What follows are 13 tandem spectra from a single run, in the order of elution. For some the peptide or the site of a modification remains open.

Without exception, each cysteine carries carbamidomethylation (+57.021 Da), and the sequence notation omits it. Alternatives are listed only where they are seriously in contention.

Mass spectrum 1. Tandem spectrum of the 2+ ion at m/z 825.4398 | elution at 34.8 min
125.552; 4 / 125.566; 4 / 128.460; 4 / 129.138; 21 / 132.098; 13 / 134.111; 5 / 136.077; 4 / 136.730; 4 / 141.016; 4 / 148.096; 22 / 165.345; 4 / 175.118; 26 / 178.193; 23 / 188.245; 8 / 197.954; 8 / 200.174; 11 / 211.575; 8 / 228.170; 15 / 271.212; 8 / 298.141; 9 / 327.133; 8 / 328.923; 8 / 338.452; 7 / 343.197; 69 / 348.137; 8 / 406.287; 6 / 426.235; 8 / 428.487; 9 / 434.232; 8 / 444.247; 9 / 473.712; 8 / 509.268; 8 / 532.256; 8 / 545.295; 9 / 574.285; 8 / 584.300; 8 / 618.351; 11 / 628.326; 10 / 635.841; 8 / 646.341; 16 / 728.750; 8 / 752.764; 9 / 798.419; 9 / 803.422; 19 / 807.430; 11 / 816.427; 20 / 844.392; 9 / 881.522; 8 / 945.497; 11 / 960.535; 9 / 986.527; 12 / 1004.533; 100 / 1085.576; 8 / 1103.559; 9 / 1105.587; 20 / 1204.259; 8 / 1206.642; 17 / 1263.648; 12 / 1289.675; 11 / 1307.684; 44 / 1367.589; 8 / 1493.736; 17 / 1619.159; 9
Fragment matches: 175.118 -> y1 +R, 434.232 -> y4 +TAS, 618.351 -> y6 +AI, 1004.533 -> y10, 1105.587 -> y11 +T, 1206.642 -> y12 +T, 1307.684 -> y13 +T, 1493.736 -> y15 +AD, 228.170 -> b2 +(+28.03)-KA, 343.197 -> b3 +D, 444.247 -> b4 +T, 545.295 -> b5 +T, 646.341 -> b6 +T, 945.497 -> b9 +PTT, 1103.559 -> b11 +SA, 986.527 -> y10-H2O, 1289.675 -> y13-H2O, 426.235 -> b4-H2O, 628.326 -> b6-H2O, 129.138 -> a1, 200.174 -> a2, 816.427 -> prec-H2O 2+
Assignment: (+28.03)-KADTTTPTTSAITASR [0.55] or K(+28.03)ADTTTPTTSAITASR [0.35]
Localization is not certain.

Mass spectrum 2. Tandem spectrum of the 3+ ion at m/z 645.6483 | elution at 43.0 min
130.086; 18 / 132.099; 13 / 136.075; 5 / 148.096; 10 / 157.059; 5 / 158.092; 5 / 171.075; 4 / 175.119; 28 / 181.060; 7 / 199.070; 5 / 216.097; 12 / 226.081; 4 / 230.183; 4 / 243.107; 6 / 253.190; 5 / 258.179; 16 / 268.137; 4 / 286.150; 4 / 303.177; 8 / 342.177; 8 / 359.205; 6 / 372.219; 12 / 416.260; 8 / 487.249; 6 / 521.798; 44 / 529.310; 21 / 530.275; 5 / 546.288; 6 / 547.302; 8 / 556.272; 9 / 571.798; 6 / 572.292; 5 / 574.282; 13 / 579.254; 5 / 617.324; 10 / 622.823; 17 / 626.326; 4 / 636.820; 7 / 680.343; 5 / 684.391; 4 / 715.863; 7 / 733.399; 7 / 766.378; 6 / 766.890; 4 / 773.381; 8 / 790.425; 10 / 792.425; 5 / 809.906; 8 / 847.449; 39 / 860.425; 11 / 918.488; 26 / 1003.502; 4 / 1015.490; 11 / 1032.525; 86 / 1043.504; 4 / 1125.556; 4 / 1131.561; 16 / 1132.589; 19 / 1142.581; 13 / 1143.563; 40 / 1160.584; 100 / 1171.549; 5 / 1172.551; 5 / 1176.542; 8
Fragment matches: 175.119 -> y1 +R, 359.205 -> y3 +PS, 529.310 -> y5 +GI, 773.381 -> y7 +ED, 521.798 -> y9 2+ +LK(+28.03), 622.823 -> y11 2+ +SD, 680.343 -> y12 2+ +D, 715.863 -> y13 2+ +A, 766.378 -> y14 2+ +T, 809.906 -> y15 2+ +S, 860.425 -> y16 2+ +T, 216.097 -> b2 +SQ, 158.092 -> y1-NH3, 342.177 -> y3-NH3, 626.326 -> y6-H2O, 199.070 -> b2-NH3
Assignment: SQTSTADSDLK(+28.03)EDGIPSR [0.85]
Matched intensity: 24%

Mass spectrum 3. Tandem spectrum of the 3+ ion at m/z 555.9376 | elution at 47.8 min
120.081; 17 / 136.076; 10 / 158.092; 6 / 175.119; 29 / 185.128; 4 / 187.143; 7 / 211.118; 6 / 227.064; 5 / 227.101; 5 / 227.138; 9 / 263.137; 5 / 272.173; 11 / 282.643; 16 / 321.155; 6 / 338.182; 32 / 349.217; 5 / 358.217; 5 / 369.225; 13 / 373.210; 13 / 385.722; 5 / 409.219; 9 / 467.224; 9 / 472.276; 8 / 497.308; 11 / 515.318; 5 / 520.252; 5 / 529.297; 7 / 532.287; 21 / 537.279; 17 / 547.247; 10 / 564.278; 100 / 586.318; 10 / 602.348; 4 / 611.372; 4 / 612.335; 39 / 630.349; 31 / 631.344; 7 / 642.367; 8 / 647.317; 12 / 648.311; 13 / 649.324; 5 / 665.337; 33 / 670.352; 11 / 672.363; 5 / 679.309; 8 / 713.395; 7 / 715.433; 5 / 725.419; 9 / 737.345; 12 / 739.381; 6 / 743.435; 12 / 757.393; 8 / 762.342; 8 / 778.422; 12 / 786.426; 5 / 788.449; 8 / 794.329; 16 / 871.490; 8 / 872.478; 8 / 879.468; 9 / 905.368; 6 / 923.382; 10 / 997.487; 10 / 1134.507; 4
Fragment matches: 175.119 -> y1 +R, 338.182 -> y2 +Y, 467.224 -> y3 +E, 564.278 -> y4 +P, 282.643 -> y4 2+, 679.309 -> y5 +D, 794.329 -> y6 +D, 923.382 -> y7 +E, 373.210 -> b3 +DTK(+28.03), 472.276 -> b4 +V, 529.297 -> b5 +G, 630.349 -> b6 +T, 743.435 -> b7 +I, 872.478 -> b8 +E, 158.092 -> y1-NH3, 321.155 -> y2-NH3, 547.247 -> y4-NH3, 905.368 -> y7-H2O, 612.335 -> b6-H2O, 725.419 -> b7-H2O, 737.345 -> b13-H2O 2+, 602.348 -> a6, 715.433 -> a7, 227.101 -> internal-PE, 136.076 -> Y immonium
Assignment: DTK(+28.03)VGTIEDDPEYR [0.80]

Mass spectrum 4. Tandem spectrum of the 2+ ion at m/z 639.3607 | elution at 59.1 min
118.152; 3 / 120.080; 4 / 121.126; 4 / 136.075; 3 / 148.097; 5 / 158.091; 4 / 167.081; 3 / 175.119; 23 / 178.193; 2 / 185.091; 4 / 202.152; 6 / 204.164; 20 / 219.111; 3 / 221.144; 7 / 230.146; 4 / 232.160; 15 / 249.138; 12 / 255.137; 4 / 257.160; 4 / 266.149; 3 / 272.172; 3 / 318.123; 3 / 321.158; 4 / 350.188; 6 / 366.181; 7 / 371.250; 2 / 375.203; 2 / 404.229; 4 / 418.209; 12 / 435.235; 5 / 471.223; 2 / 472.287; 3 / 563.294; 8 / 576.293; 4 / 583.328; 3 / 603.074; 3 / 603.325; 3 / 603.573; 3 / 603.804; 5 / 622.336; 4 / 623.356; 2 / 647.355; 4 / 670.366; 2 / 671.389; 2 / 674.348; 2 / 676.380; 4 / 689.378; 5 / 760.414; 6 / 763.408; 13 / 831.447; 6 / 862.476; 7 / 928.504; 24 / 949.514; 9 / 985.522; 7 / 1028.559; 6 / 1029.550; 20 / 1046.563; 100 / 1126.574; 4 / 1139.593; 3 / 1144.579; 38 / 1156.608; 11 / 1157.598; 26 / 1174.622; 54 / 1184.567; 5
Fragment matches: 175.119 -> y1 +R, 435.235 -> y3 +PY, 563.294 -> y5 +GA, 676.380 -> y6 +L, 763.408 -> y7 +S, 862.476 -> y8 +V, 949.514 -> y9 +S, 1046.563 -> y10 +P, 1174.622 -> y11 +Q, 232.160 -> b2 +(+32.06)-AQ, 158.091 -> y1-NH3, 321.158 -> y2-NH3, 418.209 -> y3-NH3, 1028.559 -> y10-H2O, 1156.608 -> y11-H2O, 1157.598 -> y11-NH3, 204.164 -> a2, 167.081 -> internal-PS-H2O, 185.091 -> internal-PS, 136.075 -> Y immonium
Assignment: (+32.06)-AQPSVSLGAPYR [0.90]
Matched intensity: 57%

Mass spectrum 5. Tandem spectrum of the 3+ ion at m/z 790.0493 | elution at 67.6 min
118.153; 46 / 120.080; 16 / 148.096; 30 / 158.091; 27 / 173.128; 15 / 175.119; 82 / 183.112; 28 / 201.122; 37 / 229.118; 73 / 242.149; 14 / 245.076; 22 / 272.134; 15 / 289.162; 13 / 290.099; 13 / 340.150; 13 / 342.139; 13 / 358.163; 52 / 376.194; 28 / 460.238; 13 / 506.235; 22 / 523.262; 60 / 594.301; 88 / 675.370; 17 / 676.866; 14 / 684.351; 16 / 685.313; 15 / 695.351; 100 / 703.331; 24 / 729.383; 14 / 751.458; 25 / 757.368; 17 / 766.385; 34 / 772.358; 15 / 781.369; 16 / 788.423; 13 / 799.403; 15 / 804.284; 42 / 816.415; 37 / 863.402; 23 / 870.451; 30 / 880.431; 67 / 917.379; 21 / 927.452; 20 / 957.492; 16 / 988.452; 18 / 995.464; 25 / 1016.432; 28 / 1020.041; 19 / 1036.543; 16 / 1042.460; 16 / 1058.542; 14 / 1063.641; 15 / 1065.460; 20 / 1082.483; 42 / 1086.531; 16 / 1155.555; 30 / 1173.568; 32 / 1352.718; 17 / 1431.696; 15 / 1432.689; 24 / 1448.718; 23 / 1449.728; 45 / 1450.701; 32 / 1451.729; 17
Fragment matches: 175.119 -> y1 +R, 289.162 -> y2 +N, 376.194 -> y3 +S, 523.262 -> y4 +F, 594.301 -> y5 +A, 695.351 -> y6 +T, 766.385 -> y7 +A, 880.431 -> y8 +N, 995.464 -> y9 +D, 1082.483 -> y10 +S, 229.118 -> b2 +LD, 358.163 -> b3 +E, 870.451 -> b7, 957.492 -> b8 +S, 1086.531 -> b9 +E, 1173.568 -> b10 +S, 158.091 -> y1-NH3, 272.134 -> y2-NH3, 506.235 -> y4-NH3, 863.402 -> y8-NH3, 1065.460 -> y10-NH3, 340.150 -> b3-H2O, 1155.555 -> b10-H2O, 988.452 -> b18-NH3 2+, 201.122 -> a2, 1058.542 -> a9, 242.149 -> internal-LQ, 245.076 -> internal-DE, 460.238 -> internal-K(+28.03)SES, 120.080 -> F immonium
Assignment: LDELQDK(+28.03)SESLSDNATAFSNR [0.85]
Matched intensity: 59%

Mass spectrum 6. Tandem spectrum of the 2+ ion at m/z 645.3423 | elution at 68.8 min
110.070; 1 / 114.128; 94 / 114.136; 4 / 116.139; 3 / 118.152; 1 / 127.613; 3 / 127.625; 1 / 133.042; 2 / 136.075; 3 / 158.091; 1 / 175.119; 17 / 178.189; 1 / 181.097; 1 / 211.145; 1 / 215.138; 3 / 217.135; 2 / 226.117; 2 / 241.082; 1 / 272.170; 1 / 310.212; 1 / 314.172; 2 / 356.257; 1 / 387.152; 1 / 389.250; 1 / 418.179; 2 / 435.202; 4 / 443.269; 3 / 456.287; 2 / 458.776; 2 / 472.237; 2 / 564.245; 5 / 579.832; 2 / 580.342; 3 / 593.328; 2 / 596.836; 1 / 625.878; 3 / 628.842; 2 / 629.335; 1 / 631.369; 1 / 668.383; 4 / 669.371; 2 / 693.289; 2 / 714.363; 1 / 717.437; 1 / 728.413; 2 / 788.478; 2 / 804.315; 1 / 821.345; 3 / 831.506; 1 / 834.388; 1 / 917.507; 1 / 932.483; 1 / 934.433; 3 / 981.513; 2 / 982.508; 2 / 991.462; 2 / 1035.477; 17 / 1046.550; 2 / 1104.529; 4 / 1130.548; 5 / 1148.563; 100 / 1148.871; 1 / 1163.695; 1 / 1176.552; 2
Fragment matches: 175.119 -> y1 +R, 435.202 -> y3 +ME, 564.245 -> y4 +E, 693.289 -> y5 +E, 821.345 -> y6 +Q, 934.433 -> y7 +L, 1035.477 -> y8 +T, 1148.563 -> y9 +I, 356.257 -> b3 +(+28.03)-IIT, 158.091 -> y1-NH3, 418.179 -> y3-NH3, 804.315 -> y6-NH3, 1130.548 -> y9-H2O, 114.128 -> a1, 215.138 -> internal-IT, 387.152 -> internal-QEE, 472.237 -> internal-TLQE
Assignment: (+28.03)-IITLQEEMER [0.90]
Matched intensity: 75%

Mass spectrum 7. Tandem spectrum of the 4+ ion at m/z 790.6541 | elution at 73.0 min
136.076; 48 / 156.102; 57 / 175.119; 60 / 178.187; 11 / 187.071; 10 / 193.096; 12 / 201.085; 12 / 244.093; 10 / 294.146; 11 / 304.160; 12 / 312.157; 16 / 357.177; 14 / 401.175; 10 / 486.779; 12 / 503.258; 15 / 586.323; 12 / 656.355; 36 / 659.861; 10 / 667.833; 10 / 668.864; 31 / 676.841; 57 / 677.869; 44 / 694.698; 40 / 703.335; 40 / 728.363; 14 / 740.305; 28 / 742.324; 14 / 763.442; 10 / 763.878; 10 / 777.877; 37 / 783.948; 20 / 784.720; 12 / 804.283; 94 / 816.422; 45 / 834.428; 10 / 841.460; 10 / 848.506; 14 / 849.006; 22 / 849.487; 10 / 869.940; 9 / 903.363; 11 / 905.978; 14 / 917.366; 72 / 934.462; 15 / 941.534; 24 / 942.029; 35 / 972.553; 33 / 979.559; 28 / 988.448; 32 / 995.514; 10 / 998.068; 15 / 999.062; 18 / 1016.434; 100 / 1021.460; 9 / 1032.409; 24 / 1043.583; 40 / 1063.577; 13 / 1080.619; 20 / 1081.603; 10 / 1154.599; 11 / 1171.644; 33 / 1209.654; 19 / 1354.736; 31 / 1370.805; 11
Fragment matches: 175.119 -> y1 +R, 979.559 -> y7, 1080.619 -> y8 +T, 1209.654 -> y9 +E, 763.442 -> y12 2+ +GVK(+32.06), 848.506 -> y14 2+ +GL, 941.534 -> y16 2+ +GE, 998.068 -> y17 2+ +L, 1063.577 -> y18 2+ +M, 742.324 -> b7, 1016.434 -> b9-H2O, 244.093 -> internal-GEG, 357.177 -> internal-LGEG, 136.076 -> Y immonium, 849.006 -> y14 2+ M+1, 942.029 -> y16 2+ M+1
Assignment: (+32.06)-TGYESGDYEMLGEGLGVK(+32.06)ETPQQK(+32.06)YQR [0.40]

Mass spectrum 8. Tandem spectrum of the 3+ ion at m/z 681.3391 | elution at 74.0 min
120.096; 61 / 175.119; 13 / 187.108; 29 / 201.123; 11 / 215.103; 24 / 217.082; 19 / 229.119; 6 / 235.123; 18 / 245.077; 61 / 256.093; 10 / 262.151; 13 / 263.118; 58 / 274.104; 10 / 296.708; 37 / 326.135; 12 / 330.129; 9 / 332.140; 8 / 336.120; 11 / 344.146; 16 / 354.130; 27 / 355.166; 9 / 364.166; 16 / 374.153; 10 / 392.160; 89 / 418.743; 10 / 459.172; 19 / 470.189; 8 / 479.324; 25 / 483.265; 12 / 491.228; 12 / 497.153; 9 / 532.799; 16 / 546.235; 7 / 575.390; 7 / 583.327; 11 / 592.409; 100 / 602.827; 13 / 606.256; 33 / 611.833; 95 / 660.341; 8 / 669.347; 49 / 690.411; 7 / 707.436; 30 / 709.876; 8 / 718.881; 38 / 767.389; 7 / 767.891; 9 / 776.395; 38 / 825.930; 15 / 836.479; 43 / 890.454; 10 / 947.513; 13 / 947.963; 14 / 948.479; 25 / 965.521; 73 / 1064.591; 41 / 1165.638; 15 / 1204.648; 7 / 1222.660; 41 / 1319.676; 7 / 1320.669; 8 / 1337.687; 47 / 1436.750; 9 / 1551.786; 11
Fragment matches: 175.119 -> y1 +R, 262.151 -> y2 +S, 217.082 -> b2 +ES, 274.104 -> b3 +G, 256.093 -> b3-H2O
Assignment: ESGHSLKSSLSHAMVIDSR as its M+1 isotope [0.20] or GGFDRMPPGRGGRPM(+15.99)PPSR as its M+1 isotope [0.15]
Different peptides fit this precursor.

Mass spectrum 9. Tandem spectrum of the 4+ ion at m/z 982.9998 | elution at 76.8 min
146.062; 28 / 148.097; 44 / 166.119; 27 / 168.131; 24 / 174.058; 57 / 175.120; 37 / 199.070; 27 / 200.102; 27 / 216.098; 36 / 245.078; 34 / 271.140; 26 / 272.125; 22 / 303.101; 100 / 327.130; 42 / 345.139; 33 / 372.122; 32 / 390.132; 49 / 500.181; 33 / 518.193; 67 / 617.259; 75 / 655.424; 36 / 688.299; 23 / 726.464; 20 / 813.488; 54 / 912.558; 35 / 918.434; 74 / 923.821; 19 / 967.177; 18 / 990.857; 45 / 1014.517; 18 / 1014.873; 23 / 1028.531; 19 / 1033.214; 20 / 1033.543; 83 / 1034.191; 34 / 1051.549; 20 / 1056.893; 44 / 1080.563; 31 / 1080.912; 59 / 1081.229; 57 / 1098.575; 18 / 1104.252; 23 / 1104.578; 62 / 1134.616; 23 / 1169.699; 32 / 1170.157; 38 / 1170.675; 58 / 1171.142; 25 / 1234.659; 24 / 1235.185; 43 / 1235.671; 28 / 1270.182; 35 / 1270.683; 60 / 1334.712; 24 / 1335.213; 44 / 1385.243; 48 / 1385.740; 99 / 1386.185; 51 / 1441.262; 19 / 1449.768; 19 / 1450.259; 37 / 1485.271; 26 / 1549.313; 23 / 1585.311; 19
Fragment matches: 175.120 -> y1 +R, 655.424 -> y6, 726.464 -> y7 +A, 813.488 -> y8 +S, 912.558 -> y9 +V, 1169.699 -> y12 +GSL, 1134.616 -> y23 2+, 1170.157 -> y24 2+ +A, 1234.659 -> y25 2+ +E, 1270.182 -> y26 2+ +A, 1334.712 -> y27 2+ +E, 1385.243 -> y28 2+ +T, 923.821 -> y28 3+, 1449.768 -> y29 2+ +E, 1485.271 -> y30 2+ +A, 1549.313 -> y32 2+ +GA, 1033.214 -> y32 3+, 1056.893 -> y33 3+ +A, 1080.563 -> y34 3+ +A, 1104.252 -> y35 3+ +A, 1441.262 -> y29-NH3 2+, 200.102 -> internal-AAG, 216.098 -> internal-GSA, 271.140 -> internal-AAAG, 272.125 -> internal-AAE, 327.130 -> internal-ESQ-H2O, 345.139 -> internal-ESQ, 1104.578 -> y35 3+ M+1, 1270.683 -> y26 2+ M+1, 1335.213 -> y27 2+ M+1, 1385.740 -> y28 2+ M+1, 1450.259 -> y29 2+ M+1
Assignment: (+28.03)-M(+15.99)ESQVAAAGAAETEAEAGK(+28.03)RPAMGSASQGSLVSAPK(+28.03)GAVR [0.40]

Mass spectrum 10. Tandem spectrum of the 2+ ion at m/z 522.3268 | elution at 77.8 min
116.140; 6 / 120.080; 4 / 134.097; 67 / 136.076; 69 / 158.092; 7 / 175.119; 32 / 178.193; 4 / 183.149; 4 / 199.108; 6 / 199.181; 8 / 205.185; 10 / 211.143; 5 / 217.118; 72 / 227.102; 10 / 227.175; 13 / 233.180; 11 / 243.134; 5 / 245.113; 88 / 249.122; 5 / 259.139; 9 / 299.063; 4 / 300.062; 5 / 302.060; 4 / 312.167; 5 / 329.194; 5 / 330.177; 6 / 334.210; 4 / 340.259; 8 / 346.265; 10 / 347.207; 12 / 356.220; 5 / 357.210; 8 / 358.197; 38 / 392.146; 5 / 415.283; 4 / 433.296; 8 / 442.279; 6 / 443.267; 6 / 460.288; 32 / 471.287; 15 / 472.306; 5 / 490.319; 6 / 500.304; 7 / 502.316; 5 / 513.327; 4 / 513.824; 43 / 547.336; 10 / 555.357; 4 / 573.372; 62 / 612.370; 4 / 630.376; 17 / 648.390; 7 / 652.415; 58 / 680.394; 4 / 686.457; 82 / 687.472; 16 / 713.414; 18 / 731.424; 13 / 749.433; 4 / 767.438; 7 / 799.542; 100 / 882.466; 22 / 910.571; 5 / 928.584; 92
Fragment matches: 175.119 -> y1 +R, 347.207 -> y3 +AT, 460.288 -> y4 +L, 573.372 -> y5 +I, 686.457 -> y6 +I, 799.542 -> y7 +I, 245.113 -> b2 +TE(+14.02), 358.197 -> b3 +I, 471.287 -> b4 +I, 158.092 -> y1-NH3, 259.139 -> y2-NH3, 329.194 -> y3-H2O, 330.177 -> y3-NH3, 442.279 -> y4-H2O, 555.357 -> y5-H2O, 227.102 -> b2-H2O, 217.118 -> a2, 513.327 -> prec-H2O 2+, 199.181 -> internal-II-CO, 227.175 -> internal-II, 340.259 -> internal-III
Assignment: TE(+14.02)IIILATR [0.55]

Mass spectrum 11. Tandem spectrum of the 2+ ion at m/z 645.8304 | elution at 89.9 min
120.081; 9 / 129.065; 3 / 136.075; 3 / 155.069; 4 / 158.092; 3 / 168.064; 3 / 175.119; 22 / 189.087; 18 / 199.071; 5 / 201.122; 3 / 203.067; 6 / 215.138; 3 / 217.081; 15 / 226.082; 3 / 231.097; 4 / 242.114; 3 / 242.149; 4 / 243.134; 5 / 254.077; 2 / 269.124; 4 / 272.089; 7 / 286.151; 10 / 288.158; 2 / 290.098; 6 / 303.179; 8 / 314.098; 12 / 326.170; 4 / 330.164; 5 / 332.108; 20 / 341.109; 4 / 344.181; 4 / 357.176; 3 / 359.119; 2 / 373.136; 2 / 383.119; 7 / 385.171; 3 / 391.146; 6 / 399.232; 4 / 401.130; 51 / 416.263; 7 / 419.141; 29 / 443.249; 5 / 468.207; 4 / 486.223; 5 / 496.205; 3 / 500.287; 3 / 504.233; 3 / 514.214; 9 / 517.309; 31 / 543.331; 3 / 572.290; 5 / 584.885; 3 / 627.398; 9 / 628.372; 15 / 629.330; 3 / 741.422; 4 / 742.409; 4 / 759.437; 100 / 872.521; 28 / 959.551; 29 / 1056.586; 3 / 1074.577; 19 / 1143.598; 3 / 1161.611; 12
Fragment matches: none made
Assignment: none found

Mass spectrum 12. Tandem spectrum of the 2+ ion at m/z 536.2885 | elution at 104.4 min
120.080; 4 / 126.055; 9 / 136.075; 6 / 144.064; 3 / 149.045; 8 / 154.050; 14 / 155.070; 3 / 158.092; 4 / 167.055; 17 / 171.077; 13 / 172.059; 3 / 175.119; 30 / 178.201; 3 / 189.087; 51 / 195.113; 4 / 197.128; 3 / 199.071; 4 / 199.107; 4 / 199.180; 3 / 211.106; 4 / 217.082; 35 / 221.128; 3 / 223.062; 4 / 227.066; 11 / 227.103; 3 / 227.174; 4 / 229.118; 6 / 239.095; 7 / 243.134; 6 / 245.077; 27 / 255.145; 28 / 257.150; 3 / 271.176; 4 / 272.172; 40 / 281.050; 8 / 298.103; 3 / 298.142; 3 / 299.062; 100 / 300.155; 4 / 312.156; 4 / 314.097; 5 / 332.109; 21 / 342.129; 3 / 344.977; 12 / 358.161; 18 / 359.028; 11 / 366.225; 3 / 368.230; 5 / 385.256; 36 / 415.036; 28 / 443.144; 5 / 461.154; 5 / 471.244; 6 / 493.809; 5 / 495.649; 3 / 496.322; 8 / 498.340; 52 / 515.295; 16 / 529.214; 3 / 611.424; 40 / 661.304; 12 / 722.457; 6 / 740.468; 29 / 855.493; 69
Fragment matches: 175.119 -> y1 +R, 272.172 -> y2 +P, 385.256 -> y3 +L, 498.340 -> y4 +L, 611.424 -> y5 +L, 740.468 -> y6 +E, 855.493 -> y7 +D, 217.082 -> b2 +SE, 332.109 -> b3 +D, 461.154 -> b4 +E, 158.092 -> y1-NH3, 255.145 -> y2-NH3, 368.230 -> y3-NH3, 722.457 -> y6-H2O, 199.071 -> b2-H2O, 314.097 -> b3-H2O, 443.144 -> b4-H2O, 189.087 -> a2, 199.180 -> internal-LL-CO, 227.066 -> internal-ED-H2O, 227.174 -> internal-LL, 243.134 -> internal-EL, 245.077 -> internal-ED, 358.161 -> internal-DEL, 471.244 -> internal-DELL
Assignment: SEDELLLPR [0.99]
Matched intensity: 60%

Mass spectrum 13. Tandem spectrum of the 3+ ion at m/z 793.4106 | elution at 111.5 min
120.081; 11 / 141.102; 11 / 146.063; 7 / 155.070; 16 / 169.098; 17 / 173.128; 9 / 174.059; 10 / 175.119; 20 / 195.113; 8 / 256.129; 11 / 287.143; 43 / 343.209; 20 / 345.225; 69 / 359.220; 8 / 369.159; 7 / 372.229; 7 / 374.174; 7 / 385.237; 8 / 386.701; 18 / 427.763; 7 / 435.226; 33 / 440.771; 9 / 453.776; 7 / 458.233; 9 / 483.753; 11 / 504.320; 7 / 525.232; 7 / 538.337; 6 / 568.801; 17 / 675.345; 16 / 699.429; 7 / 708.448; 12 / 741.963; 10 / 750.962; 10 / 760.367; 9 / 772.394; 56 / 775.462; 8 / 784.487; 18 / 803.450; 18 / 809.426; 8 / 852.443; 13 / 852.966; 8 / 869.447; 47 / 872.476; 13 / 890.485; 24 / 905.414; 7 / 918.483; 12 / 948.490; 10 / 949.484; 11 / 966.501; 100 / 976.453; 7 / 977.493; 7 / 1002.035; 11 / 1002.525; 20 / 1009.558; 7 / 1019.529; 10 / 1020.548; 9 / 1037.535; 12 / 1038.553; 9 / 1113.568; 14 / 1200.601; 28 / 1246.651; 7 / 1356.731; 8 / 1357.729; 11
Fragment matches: 175.119 -> y1 +R, 345.225 -> y3 +GL, 675.345 -> y7, 772.394 -> y8 +P, 386.701 -> y8 2+, 869.447 -> y9 +P, 435.226 -> y9 2+, 966.501 -> y10 +P, 483.753 -> y10 2+, 1113.568 -> y11 +F, 1200.601 -> y12 +S, 1356.731 -> y13 +K(+28.03), 852.443 -> b15 2+, 948.490 -> y10-H2O, 141.102 -> internal-PA-CO, 169.098 -> internal-PA, 195.113 -> internal-PP, 256.129 -> internal-SPA, 504.320 -> internal-SFLK(+28.03), 525.232 -> internal-PPGSAD, 120.081 -> F immonium, 1357.729 -> y13 M+1
Assignment: (+28.03)-M(+15.99)LSPAMSFLK(+28.03)SFPPPGSADGLR [0.35] or (+28.03)-MLSPAM(+15.99)SFLK(+28.03)SFPPPGSADGLR [0.05]
Localization is not certain.

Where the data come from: In terms of species, the sample is from Mus musculus. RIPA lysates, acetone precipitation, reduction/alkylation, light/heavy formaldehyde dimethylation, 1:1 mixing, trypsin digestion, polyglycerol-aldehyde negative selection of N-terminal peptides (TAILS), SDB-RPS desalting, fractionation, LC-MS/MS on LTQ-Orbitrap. Sample conditions: strain: C57BL/6; material: primary cortical neurons (embryonic, 7 days in vitro); medium: neurobasal medium with B27; extract: N-terminal peptide enrichment (TAILS); fraction: fraction 1. Digestion protease: trypsin. Instrument: LTQ Orbitrap (fragmentation by HCD).